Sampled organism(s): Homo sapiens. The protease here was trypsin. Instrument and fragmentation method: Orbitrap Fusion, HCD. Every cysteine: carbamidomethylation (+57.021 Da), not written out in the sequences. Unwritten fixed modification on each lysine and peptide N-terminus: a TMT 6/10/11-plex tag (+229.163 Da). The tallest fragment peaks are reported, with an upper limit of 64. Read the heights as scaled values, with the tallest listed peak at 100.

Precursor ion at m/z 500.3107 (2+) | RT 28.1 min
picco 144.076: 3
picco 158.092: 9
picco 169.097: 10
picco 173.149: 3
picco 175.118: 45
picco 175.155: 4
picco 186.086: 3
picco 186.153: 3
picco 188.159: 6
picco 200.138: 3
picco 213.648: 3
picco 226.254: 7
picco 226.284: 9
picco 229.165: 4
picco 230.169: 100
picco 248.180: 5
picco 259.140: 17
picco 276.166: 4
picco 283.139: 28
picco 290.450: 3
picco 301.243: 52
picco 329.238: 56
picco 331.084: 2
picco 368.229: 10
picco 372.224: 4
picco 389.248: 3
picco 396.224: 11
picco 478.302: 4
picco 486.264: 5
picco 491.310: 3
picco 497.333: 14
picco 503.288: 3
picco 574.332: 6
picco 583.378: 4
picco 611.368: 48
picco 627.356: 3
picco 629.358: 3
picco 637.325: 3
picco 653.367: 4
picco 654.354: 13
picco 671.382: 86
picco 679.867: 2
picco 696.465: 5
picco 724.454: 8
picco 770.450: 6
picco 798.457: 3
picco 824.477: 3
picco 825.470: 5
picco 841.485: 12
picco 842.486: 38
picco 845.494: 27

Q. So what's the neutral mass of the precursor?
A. 998.607 Da, where the mass equals 2 times (m/z − 1.00728).

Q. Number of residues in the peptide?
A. It has 7 residues.

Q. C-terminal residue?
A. Arginine (R)

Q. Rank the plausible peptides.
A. VPANITR
Assignment confidence: secure

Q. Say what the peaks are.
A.
175.118  y1
276.166  y2
389.248  y3
503.288  y4
574.332  y5
671.382  y6
329.238  b1
497.333  b3
611.368  b4
724.454  b5
158.092  y1-NH3
259.140  y2-NH3
372.224  y3-NH3
486.264  y4-NH3
653.367  y6-H2O
654.354  y6-NH3
301.243  a1
583.378  a4
491.310  prec-H2O(2+)
169.097  int. PA
186.086  int. AN
283.139  int. PAN
396.224  int. PANI
230.169  cleaved tag